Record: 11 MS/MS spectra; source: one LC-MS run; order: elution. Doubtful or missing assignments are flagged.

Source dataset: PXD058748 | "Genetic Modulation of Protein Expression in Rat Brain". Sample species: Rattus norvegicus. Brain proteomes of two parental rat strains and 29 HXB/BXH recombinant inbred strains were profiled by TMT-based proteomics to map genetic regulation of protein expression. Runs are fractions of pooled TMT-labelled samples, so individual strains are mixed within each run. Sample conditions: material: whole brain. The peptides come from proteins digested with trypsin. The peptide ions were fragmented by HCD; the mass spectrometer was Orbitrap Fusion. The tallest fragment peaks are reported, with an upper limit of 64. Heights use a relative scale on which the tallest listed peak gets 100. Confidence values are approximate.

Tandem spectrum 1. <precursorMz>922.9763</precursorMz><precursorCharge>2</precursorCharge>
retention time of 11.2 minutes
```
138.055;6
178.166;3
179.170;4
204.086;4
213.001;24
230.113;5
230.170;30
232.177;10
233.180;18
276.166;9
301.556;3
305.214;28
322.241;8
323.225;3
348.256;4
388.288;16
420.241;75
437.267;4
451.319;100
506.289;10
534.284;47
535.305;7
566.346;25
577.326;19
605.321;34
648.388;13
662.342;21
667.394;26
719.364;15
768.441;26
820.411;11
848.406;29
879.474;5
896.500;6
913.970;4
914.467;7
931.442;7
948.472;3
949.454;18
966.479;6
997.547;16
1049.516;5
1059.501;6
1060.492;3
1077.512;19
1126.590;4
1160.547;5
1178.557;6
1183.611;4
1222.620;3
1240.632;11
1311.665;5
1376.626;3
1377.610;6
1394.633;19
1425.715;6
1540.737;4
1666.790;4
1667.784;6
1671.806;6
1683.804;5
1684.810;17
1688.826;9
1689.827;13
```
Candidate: (+304.21)-DNAGGETQTTDK(+304.21)
Confidence: very strong
Matched intensity: 73%; Species: Rattus norvegicus
Peak labels:
230.113 → int(TQ)
305.214 → cleaved tag
420.241 → b1
451.319 → y1
506.289 → a2
534.284 → b2
566.346 → y2
577.326 → a3
605.321 → b3
662.342 → b4
667.394 → y3
719.364 → b5
768.441 → y4
820.411 → a6
848.406 → b6
879.474 → y5-NH3
896.500 → y5
913.970 → p-H2O(2+)
914.467 → p-NH3(2+)
931.442 → b7-H2O
949.454 → b7
997.547 → y6
1049.516 → a8
1059.501 → b8-H2O
1060.492 → b8-NH3
1077.512 → b8
1126.590 → y7
1160.547 → b9-H2O
1178.557 → b9
1183.611 → y8
1222.620 → y9-H2O
1240.632 → y9
1311.665 → y10
1376.626 → b11-H2O
1377.610 → b11-NH3
1394.633 → b11
1425.715 → y11

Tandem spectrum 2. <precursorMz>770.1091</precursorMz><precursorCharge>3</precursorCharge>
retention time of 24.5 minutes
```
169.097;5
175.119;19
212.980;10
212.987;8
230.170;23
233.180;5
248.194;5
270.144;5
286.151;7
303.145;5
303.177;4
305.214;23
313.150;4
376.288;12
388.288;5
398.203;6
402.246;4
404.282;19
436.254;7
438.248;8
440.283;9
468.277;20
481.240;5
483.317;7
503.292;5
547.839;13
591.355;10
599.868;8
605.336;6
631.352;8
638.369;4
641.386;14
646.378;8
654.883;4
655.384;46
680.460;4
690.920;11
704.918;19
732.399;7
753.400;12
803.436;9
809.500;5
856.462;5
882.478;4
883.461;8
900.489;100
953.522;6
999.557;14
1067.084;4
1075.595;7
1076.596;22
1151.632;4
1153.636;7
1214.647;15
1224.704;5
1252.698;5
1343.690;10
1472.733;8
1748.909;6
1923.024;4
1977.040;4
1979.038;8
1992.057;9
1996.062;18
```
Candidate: (+304.21)-VK(+304.21)EESQVPATQTVQR
Confidence: very strong
Matched intensity: 57%; Species: Rattus norvegicus
Peak labels:
169.097 → int(PA)
175.119 → y1
270.144 → int(PAT)
286.151 → y2-NH3
303.177 → y2
305.214 → cleaved tag
376.288 → a1
398.203 → int(PATQ)
402.246 → y3
404.282 → b1
483.317 → b3(2+)
503.292 → y4
547.839 → b4(2+)
591.355 → b5(2+)
631.352 → y5
646.378 → b6-H2O(2+)
655.384 → b6(2+)
704.918 → b7(2+)
732.399 → y6
803.436 → y7
882.478 → y8-H2O
883.461 → y8-NH3
900.489 → y8
999.557 → y9
1214.647 → y11
1343.690 → y12
1472.733 → y13

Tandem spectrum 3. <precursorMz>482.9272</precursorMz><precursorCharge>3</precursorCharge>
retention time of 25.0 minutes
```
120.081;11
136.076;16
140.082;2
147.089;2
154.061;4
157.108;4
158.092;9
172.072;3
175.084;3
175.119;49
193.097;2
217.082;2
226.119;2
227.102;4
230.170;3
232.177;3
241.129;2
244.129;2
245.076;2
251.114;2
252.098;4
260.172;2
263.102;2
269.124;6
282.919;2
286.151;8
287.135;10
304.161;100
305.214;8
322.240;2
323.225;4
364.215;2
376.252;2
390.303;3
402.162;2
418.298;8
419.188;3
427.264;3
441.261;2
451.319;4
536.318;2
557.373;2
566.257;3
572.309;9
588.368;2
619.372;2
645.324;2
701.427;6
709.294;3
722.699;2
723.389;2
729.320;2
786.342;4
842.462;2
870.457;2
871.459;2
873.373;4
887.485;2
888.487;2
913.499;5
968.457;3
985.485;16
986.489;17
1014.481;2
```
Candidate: (+304.21)-IRSGYFDER
Confidence: very strong
Matched intensity: 66%; Species: Rattus norvegicus
Peak labels:
120.081 → immonium F
136.076 → immonium Y
157.108 → y1-H2O
158.092 → y1-NH3
175.119 → y1
217.082 → int(DE-CO)
245.076 → int(DE)
263.102 → int(FD)
286.151 → y2-H2O
287.135 → y2-NH3
304.161 → y2
305.214 → cleaved tag
390.303 → a1
402.162 → y3-NH3
418.298 → b1
419.188 → y3
441.261 → b5(2+)
557.373 → b2-NH3
566.257 → y4
572.309 → b7(2+)
701.427 → b4-NH3
729.320 → y5
786.342 → y6
873.373 → y7

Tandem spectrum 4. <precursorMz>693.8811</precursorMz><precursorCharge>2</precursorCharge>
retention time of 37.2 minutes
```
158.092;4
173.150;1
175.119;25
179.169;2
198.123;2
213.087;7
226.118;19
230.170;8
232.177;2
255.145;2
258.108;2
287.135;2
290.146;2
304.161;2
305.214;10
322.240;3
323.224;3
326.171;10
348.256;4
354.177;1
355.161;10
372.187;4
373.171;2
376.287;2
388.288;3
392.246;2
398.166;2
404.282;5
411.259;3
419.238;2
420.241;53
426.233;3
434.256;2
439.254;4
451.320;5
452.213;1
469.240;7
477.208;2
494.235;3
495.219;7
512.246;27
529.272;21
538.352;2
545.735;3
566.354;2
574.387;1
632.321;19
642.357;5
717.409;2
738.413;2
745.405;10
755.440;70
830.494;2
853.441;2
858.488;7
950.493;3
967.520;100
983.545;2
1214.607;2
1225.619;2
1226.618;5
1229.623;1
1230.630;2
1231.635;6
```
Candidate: (+304.21)-DPDLLPQER
Confidence: very strong
Matched intensity: 79%
Peak labels:
158.092 → y1-NH3
175.119 → y1
198.123 → int(PQ-CO)
213.087 → int(PD)
226.118 → int(PQ)
258.108 → int(QE)
287.135 → y2-NH3
304.161 → y2
305.214 → cleaved tag
326.171 → int(PDL)
355.161 → int(PQE)
392.246 → a1
420.241 → b1
439.254 → int(PDLL)
512.246 → y4-NH3
529.272 → y4
632.321 → b3
642.357 → y5
717.409 → a4
738.413 → y6-NH3
745.405 → b4
755.440 → y6
830.494 → a5
853.441 → y7-NH3
858.488 → b5
950.493 → y8-NH3
967.520 → y8

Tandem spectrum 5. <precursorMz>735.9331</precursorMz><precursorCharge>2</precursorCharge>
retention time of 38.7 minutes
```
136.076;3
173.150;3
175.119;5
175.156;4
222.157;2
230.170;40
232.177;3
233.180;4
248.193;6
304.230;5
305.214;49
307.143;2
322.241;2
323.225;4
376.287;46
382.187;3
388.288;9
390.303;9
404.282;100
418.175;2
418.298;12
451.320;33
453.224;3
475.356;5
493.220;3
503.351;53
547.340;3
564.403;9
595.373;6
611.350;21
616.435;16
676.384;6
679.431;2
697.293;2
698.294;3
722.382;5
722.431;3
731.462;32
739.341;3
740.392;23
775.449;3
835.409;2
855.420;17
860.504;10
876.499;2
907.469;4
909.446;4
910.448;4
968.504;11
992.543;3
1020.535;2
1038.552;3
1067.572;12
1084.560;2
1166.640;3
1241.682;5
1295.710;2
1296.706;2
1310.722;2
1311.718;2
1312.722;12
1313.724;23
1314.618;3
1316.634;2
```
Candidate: (+304.21)-LEEVTGSK(+304.21)
Confidence: strong
Matched intensity: 18%; Species: Rattus norvegicus
Peak labels:
305.214 → cleaved tag
390.303 → a1
418.298 → b1
451.320 → y1
547.340 → b2
595.373 → y3
676.384 → b3
775.449 → b4
876.499 → b5

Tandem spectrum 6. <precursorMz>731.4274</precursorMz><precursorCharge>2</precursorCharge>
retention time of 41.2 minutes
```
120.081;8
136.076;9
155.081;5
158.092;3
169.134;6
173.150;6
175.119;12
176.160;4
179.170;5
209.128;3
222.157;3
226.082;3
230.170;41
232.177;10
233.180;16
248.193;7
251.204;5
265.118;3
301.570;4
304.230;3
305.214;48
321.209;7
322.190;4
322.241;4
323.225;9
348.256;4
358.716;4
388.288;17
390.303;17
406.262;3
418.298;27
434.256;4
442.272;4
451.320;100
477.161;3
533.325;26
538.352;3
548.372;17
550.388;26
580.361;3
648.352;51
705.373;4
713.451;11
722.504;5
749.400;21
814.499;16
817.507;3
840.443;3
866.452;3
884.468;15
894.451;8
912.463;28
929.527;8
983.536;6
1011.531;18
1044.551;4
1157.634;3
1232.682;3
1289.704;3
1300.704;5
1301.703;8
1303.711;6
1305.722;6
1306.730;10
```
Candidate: (+304.21)-LDDTYVK(+304.21)
Confidence: very strong
Matched intensity: 60%; Species: Rattus norvegicus
Peak labels:
136.076 → immonium Y
265.118 → int(TY)
305.214 → cleaved tag
390.303 → a1
418.298 → b1
451.320 → y1
533.325 → b2
550.388 → y2
648.352 → b3
713.451 → y3
749.400 → b4
814.499 → y4
884.468 → a5
894.451 → b5-H2O
912.463 → b5
929.527 → y5
983.536 → a6
1011.531 → b6
1044.551 → y6

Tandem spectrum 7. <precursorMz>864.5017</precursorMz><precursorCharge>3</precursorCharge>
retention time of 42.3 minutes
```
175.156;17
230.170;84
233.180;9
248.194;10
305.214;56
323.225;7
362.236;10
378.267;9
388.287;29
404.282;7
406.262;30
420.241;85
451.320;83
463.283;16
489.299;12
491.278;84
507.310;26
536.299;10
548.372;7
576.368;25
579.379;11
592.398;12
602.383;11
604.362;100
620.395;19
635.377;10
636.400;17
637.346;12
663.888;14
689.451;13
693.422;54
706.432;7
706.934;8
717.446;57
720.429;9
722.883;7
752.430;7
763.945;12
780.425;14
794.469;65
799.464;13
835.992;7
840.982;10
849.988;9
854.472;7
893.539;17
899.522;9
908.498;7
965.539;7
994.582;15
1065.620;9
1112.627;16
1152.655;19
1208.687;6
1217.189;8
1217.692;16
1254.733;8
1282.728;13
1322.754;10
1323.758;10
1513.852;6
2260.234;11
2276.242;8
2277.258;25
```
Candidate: (+304.21)-TTIC(+57.02)GK(+304.21)GLSATVTGGQK(+304.21)
Confidence: very strong
Matched intensity: 44%
Peak labels:
305.214 → cleaved tag
378.267 → a1
406.262 → b1
451.320 → y1
489.299 → b2-H2O
507.310 → b2
579.379 → y2
592.398 → a3
602.383 → b3-H2O
620.395 → b3
635.377 → b6(2+)
636.400 → y3
663.888 → b7(2+)
693.422 → y4
720.429 → b8(2+)
752.430 → a4
763.945 → b9(2+)
780.425 → b4
794.469 → y5
799.464 → b10(2+)
840.982 → b11-H2O(2+)
849.988 → b11(2+)
893.539 → y6
899.522 → b12(2+)
994.582 → y7
1065.620 → y8
1152.655 → y9
1322.754 → y11
1323.758 → y11 isotope

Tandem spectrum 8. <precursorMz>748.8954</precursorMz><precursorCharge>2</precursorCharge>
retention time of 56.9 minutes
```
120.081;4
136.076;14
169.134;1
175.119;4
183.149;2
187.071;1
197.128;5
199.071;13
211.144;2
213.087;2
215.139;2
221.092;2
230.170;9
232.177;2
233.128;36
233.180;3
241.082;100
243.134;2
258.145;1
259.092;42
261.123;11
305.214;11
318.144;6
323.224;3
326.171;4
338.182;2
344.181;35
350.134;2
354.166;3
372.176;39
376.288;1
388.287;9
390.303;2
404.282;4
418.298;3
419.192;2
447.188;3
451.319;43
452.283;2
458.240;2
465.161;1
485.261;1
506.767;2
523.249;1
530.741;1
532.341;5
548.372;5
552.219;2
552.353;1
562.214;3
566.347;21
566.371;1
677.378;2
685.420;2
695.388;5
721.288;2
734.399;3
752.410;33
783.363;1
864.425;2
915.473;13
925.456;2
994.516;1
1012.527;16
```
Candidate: (+42.01)-SEILPYGEDK(+304.21)
Confidence: very strong
Matched intensity: 82%; Species: Rattus norvegicus
Peak labels:
136.076 → immonium Y
183.149 → int(LP-CO)
187.071 → int(GE)
211.144 → int(LP)
215.139 → int(EI-CO)
221.092 → int(YG)
233.128 → int(PY-CO)
241.082 → b2-H2O
243.134 → int(EI)
259.092 → b2
261.123 → int(PY)
305.214 → cleaved tag
318.144 → int(PYG)
344.181 → a3
350.134 → int(YGE)
354.166 → b3-H2O
372.176 → b3
447.188 → int(PYGE)
451.319 → y1
458.240 → y5(2+)
465.161 → int(YGED)
485.261 → b4
506.767 → y6(2+)
562.214 → int(PYGED)
566.347 → y2
677.378 → y3-H2O
695.388 → y3
734.399 → y4-H2O
752.410 → y4
915.473 → y5
994.516 → y6-H2O
1012.527 → y6

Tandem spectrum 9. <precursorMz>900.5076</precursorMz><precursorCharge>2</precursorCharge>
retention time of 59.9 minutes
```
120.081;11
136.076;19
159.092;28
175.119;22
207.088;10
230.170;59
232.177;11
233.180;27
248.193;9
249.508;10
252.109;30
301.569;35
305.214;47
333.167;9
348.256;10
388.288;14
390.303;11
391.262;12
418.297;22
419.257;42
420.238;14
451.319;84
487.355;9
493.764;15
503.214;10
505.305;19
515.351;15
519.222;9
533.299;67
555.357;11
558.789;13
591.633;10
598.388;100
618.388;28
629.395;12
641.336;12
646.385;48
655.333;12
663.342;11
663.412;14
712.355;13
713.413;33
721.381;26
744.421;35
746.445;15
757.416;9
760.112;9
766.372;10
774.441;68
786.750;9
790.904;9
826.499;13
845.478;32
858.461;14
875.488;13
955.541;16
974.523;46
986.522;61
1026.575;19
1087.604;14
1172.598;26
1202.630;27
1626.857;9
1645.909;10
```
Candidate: (+304.21)-NNLQAELDFK(+304.21)
Confidence: very strong
Matched intensity: 51%; Species: Rattus norvegicus
Peak labels:
120.081 → immonium F
305.214 → cleaved tag
391.262 → a1
419.257 → b1
451.319 → y1
505.305 → a2
533.299 → b2
598.388 → y2
618.388 → a3
646.385 → b3
713.413 → y3
746.445 → a4
757.416 → b4-NH3
774.441 → b4
826.499 → y4
845.478 → b5
955.541 → y5
974.523 → b6
1026.575 → y6
1087.604 → b7
1202.630 → b8

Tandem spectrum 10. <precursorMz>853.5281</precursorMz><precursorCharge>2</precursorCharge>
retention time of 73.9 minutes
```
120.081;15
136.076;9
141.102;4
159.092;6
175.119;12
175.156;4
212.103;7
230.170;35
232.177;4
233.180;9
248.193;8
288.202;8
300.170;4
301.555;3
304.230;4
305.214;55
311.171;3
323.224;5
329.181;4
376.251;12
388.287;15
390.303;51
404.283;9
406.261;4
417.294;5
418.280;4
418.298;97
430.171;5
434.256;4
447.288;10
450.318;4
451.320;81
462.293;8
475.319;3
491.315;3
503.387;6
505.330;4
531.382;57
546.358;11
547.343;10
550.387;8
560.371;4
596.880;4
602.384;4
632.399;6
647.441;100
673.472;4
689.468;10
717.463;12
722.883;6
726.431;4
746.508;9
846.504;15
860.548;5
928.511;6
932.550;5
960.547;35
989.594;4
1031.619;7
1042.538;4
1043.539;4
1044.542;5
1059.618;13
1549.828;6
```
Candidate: (+304.21)-ILWENVPVK(+304.21)
Confidence: very strong
Matched intensity: 67%; Species: Rattus norvegicus
Peak labels:
159.092 → immonium W
300.170 → int(LW)
305.214 → cleaved tag
311.171 → int(NVP)
390.303 → a1
418.298 → b1
430.171 → int(WEN)
451.320 → y1
503.387 → a2
531.382 → b2
550.387 → y2
647.441 → y3
689.468 → a3
717.463 → b3
746.508 → y4
846.504 → b4
860.548 → y5
932.550 → a5
960.547 → b5
989.594 → y6
1031.619 → a6
1059.618 → b6

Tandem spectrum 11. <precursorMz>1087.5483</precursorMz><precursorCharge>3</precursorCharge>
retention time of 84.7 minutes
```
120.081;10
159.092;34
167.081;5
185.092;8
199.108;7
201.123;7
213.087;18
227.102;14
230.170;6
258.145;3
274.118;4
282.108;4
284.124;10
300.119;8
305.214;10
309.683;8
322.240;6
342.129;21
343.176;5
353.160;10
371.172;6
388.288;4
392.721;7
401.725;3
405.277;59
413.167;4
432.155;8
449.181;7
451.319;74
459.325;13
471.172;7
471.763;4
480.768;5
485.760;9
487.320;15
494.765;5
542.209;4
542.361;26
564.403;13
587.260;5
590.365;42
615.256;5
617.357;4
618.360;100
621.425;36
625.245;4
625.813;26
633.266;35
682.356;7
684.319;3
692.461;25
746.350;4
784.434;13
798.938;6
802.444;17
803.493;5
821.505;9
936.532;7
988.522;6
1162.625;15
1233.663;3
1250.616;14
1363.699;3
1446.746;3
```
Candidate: (+304.21)-M(+15.99)VMPSWFDLMGLSPDAPEDEAGIK(+304.21)
Confidence: weak
Other contenders: (+304.21)-MVM(+15.99)PSWFDLMGLSPDAPEDEAGIK(+304.21) [very weak]
Species: Rattus norvegicus
Peak labels (top candidate):
120.081 → immonium F
159.092 → immonium W
258.145 → int(GLS)
282.108 → int(SPD-H2O)
284.124 → int(PDA)
300.119 → int(SPD)
305.214 → cleaved tag
342.129 → int(PED)
353.160 → int(PSW-H2O)
371.172 → int(PSW)
413.167 → int(DAPE)
449.181 → int(WFD)
451.319 → y1
471.172 → int(PEDE)
487.320 → b2-CH4SO
542.209 → int(PEDEA)
564.403 → y2
618.360 → b3-CH4SO
621.425 → y3
625.245 → int(PDAPED)
633.266 → int(PSWFD)
682.356 → b3
692.461 → y4
746.350 → int(PSWFDL)
802.444 → b5-CH4SO
803.493 → y5-H2O
821.505 → y5
936.532 → y6
988.522 → b6-CH4SO
1162.625 → y8
1233.663 → y9
1250.616 → b8-CH4SO
1363.699 → b9-CH4SO